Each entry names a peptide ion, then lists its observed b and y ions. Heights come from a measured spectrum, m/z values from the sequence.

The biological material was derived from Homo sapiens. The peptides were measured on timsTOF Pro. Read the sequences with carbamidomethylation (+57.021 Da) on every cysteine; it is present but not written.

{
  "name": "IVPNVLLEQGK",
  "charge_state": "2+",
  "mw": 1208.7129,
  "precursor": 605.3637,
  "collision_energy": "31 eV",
  "peak_list": [[332.193, 314, "y3"], [424.255, 236, "b4"], [461.235, 324, "y4"], [574.320, 310, "y5"], [636.408, 92, "b6"], [687.404, 999, "y6"], [786.472, 379, "y7"], [900.515, 166, "y8"], [997.568, 356, "y9"], [1096.636, 194, "y10"]]
}

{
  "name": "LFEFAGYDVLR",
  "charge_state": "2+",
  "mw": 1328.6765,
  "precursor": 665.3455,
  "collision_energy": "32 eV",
  "peak_list": [[261.160, 763, "b2"], [387.271, 775, "y3"], [390.202, 281, "b3"], [502.298, 853, "y4"], [537.271, 112, "b4"], [665.362, 370, "y5"], [722.383, 999, "y6"], [793.420, 236, "y7"], [940.489, 887, "y8"], [943.420, 483, "b8"], [1069.531, 662, "y9"], [1216.600, 225, "y10"]]
}

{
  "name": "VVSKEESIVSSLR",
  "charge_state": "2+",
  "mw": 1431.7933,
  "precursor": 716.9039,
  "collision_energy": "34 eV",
  "peak_list": [[286.176, 494, "b3"], [414.271, 719, "b4"], [462.267, 999, "y4"], [543.314, 539, "b5"], [561.336, 640, "y5"], [672.356, 573, "b6"], [674.420, 314, "y6"], [761.452, 561, "y7"], [890.494, 202, "y8"], [971.541, 359, "b9"], [1019.537, 988, "y9"], [1147.632, 123, "y10"], [1234.664, 651, "y11"], [1333.732, 404, "y12"]]
}

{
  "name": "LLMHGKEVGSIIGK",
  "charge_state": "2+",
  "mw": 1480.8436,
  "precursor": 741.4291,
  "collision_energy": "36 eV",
  "peak_list": [[204.134, 758, "y2"], [495.275, 999, "b4"], [574.356, 145, "y6"], [802.467, 338, "y8"], [987.583, 709, "y10"], [1165.640, 161, "b11"]]
}

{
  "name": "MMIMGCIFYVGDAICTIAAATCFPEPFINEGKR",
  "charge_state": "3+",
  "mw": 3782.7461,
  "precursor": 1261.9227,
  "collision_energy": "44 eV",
  "peak_list": [[263.088, 815, "b2"], [376.172, 315, "b3"], [564.234, 98, "b5"], [724.265, 782, "b6"], [837.349, 271, "b7"], [904.443, 228, "y16^2"], [1091.525, 510, "y19^2"], [1147.481, 217, "b9"], [1186.621, 597, "y10"], [1246.549, 228, "b10"], [1269.609, 999, "y23^2"], [1319.144, 445, "y24^2"], [1400.675, 239, "y25^2"], [1474.209, 304, "y26^2"], [1493.721, 109, "y12"], [1530.752, 423, "y27^2"], [1639.278, 434, "y29^2"]]
}

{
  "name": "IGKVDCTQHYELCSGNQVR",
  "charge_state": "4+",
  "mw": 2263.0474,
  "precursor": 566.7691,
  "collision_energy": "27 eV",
  "peak_list": [[274.187, 120, "y2"], [287.159, 314, "y5^2"], [299.208, 57, "b3"], [330.675, 257, "y6^2"], [398.276, 294, "b4"], [402.246, 482, "y3"], [467.232, 151, "y8^2"], [513.303, 231, "b5"], [516.289, 531, "y4"], [520.253, 334, "b9^2"], [573.310, 999, "y5"], [601.785, 342, "b10^2"], [660.342, 725, "y6"], [666.306, 859, "b11^2"], [673.334, 29, "b6"], [722.848, 440, "b12^2"], [774.381, 131, "b7"], [796.368, 131, "y13^2"], [802.863, 106, "b13^2"], [820.373, 131, "y7"], [846.379, 91, "b14^2"], [902.440, 88, "b8"], [931.912, 140, "b16^2"], [933.897, 51, "y15^2"], [983.431, 117, "y16^2"], [995.941, 191, "b17^2"], [1039.499, 86, "b9"], [1202.562, 29, "b10"], [1331.605, 103, "b11"], [1362.622, 94, "y11"]]
}

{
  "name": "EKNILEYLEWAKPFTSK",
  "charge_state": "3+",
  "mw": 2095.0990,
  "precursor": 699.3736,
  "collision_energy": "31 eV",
  "peak_list": [[258.145, 112, "b2"], [335.193, 749, "y3"], [482.261, 312, "y4"], [485.272, 587, "b4"], [579.314, 112, "y5"], [598.356, 412, "b5"], [603.830, 999, "y10^2"], [707.409, 262, "y6"], [749.882, 649, "y12^2"], [759.404, 287, "b12^2"], [778.446, 325, "y7"], [806.424, 887, "y13^2"], [807.930, 275, "b13^2"], [862.967, 325, "y14^2"], [890.462, 112, "b7"], [919.988, 749, "y15^2"], [964.525, 575, "y8"], [975.504, 824, "b16^2"], [1093.568, 262, "y9"], [1132.589, 225, "b9"], [1517.800, 112, "b12"]]
}

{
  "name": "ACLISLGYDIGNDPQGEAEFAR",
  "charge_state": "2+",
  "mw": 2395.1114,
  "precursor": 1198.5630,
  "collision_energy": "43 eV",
  "peak_list": [[393.224, 999, "y3"], [458.243, 708, "b4"], [545.275, 430, "b5"], [593.304, 708, "y5"], [779.368, 253, "y7"], [878.444, 240, "b8"], [1106.555, 784, "b10"], [1233.549, 240, "y11"], [1290.571, 139, "y12"], [1392.646, 139, "b13"], [1403.655, 126, "y13"], [1518.682, 114, "y14"]]
}

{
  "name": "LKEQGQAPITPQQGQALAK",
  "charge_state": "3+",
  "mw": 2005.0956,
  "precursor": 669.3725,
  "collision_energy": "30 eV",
  "peak_list": [[294.179, 122, "y6^2"], [331.234, 328, "y3"], [378.206, 239, "b7^2"], [402.271, 333, "y4"], [426.732, 455, "b8^2"], [470.764, 999, "y9^2"], [483.274, 316, "b9^2"], [499.287, 283, "b4"], [521.288, 494, "y10^2"], [533.798, 494, "b10^2"], [587.351, 100, "y6"], [626.356, 50, "y12^2"], [646.354, 233, "b12^2"], [661.875, 278, "y13^2"], [684.367, 272, "b6"], [715.410, 328, "y7"], [755.405, 439, "b7"], [838.442, 122, "b16^2"], [843.468, 122, "y8"], [940.521, 466, "y9"], [965.541, 222, "b9"], [1041.569, 172, "y10"], [1066.589, 305, "b10"], [1154.653, 178, "y11"], [1163.642, 61, "b11"]]
}

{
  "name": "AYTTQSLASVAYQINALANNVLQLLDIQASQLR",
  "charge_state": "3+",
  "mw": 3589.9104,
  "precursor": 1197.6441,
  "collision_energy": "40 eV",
  "peak_list": [[288.203, 412, "y2"], [416.262, 824, "y3"], [503.294, 301, "y4"], [574.331, 159, "y5"], [815.473, 999, "y7"], [836.415, 507, "b8"], [862.986, 507, "y15^2"], [923.447, 587, "b9"], [930.500, 587, "y8"], [1022.515, 397, "b10"], [1043.584, 714, "y9"], [1093.552, 143, "b11"], [1156.668, 507, "y10"], [1285.208, 777, "y23^2"], [1397.811, 174, "y12"], [1413.777, 730, "y26^2"], [1470.319, 539, "y27^2"], [1497.758, 143, "b14"]]
}